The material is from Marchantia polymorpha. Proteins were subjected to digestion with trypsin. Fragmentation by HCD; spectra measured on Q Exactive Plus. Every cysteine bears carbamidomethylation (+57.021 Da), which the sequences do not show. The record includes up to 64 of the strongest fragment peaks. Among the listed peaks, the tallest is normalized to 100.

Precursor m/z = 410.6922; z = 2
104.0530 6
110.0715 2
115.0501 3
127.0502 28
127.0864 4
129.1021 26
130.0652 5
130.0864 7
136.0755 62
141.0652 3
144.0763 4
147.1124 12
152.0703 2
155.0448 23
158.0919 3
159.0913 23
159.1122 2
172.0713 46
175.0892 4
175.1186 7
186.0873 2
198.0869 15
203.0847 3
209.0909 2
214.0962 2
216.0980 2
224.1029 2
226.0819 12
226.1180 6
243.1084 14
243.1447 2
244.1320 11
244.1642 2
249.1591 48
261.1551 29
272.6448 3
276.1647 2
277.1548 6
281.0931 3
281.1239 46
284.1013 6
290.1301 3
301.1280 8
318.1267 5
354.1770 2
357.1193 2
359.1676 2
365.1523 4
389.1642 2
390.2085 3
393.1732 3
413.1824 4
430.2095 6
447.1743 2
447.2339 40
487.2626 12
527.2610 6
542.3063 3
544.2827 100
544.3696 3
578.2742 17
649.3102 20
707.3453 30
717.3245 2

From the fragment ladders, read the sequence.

The precursor m/z of 410.6922 at charge 2+ translates to a neutral mass of 819.370 Da.

y ions read from the C-terminal end; the starting point is water plus a proton (19.018):
y1 147.1124: +128.0946 = K
y2 261.1551: +114.0427 = N
y3 447.2339: +186.0788 = W
y4 578.2742: +131.0403 = M
y5 649.3102: +71.0360 = A
Intact peptide (MH+) less the final y ion: 171.07 = a gap, perhaps G + N

b ladder, starting at 1.007 for a proton, read from the N-terminus:
b2 172.0713: +171.0640 = a gap, perhaps G + N
b3 243.1084: +71.0371 = A

Combined: [171.0640]AMWNK. These steps give only the mass of each gap.

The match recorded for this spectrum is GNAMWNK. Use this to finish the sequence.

171.0640 Da is GN, whose residues add up to 171.064.
Total: 819.370 Da calculated, 819.370 Da from the precursor.

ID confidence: near certain, 99%
Annotated peaks:
104.0530 imm(M)
129.1021 y1-18
130.0864 y1-17
144.0763 a2
147.1124 y1
155.0448 b2-17
158.0919 int(NA-28)
159.0913 imm(W)
172.0713 b2
175.0892 int(AM-28)
186.0873 int(NA)
203.0847 int(AM)
226.0819 b3-17
243.1084 b3
243.1447 y2-18
244.1320 y2-17
261.1551 y2
281.1239 y4-17^2
290.1301 int(MW-28)
301.1280 int(WN)
318.1267 int(MW)
357.1193 b4-17
389.1642 int(AMW)
430.2095 y3-17
447.2339 y3
578.2742 y4
649.3102 y5
Probably co-isolated: LYGPNTR (2+), giving y1 175.1186, y2 276.1647, b2 277.1548, y3 390.2085, y4 487.2626, y5 544.2827, y6 707.3453